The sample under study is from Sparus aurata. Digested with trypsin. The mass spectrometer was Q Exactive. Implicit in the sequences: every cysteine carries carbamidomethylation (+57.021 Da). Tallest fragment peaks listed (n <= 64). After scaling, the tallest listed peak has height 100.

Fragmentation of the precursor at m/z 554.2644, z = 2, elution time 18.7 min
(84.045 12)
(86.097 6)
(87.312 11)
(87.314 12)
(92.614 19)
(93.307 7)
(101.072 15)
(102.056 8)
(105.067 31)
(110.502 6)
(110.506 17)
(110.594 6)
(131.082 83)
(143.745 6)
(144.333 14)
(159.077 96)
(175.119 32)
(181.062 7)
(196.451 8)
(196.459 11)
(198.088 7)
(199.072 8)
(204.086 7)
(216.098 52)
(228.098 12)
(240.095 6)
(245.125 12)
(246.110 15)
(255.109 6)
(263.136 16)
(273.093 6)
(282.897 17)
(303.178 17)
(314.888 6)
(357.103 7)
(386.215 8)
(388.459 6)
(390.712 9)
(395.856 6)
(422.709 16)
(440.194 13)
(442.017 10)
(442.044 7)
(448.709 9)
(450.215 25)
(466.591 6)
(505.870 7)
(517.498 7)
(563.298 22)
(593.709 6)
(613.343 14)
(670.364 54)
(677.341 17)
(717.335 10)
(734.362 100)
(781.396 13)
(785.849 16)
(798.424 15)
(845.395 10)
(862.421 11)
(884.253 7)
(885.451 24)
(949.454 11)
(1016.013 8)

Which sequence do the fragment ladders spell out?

Precursor record: m/z 554.2644 | charge 2+ | neutral mass 1106.514 Da.

y series | from C-terminus | start H2O + H+ (19.018):
y1 175.119: +156.101 = R
y2 303.178: +128.059 = Q
y3 450.215: +147.037 = M(+15.99)
y4 563.298: +113.083 = L/I
y5 677.341: +114.043 = N
y6 734.362: +57.021 = G
y7 862.421: +128.059 = Q
y8 949.454: +87.033 = S
MH+ - last y ion: 158.07 = a mass that would fit A + S, or G + T

Stepping through the b ions from the N-terminus, beginning from a proton (1.007):
b2 159.077: +158.070 = a mass that would fit A + S, or G + T
b3 246.110: +87.033 = S

Reading, N- to C-terminus: [gap 158.070]SQGNLM(ox)QR (unresolved stretches are given as masses). Read L as L or I.

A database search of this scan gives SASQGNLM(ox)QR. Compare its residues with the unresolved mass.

SA weighs 158.069, for the gap of 158.070.
The whole peptide comes to 1106.514 Da, against 1106.514 measured.

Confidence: 99%
Assigned peaks: 84.045: imm(Q-NH3), 86.097: imm(L/I), 101.072: imm(Q), 131.082: a2+, 159.077: b2+, 175.119: y1+, 198.088: int. SQ-H2O, 216.098: int. SQ, 228.098: b3-H2O+, 246.110: b3+, 303.178: y2+, 386.215: y3-CH4SO+, 450.215: y3+, 563.298: y4+, 613.343: y5-CH4SO+, 670.364: y6-CH4SO+, 677.341: y5+, 717.335: y6-NH3+, 734.362: y6+, 798.424: y7-CH4SO+, 845.395: y7-NH3+, 862.421: y7+, 885.451: y8-CH4SO+, 949.454: y8+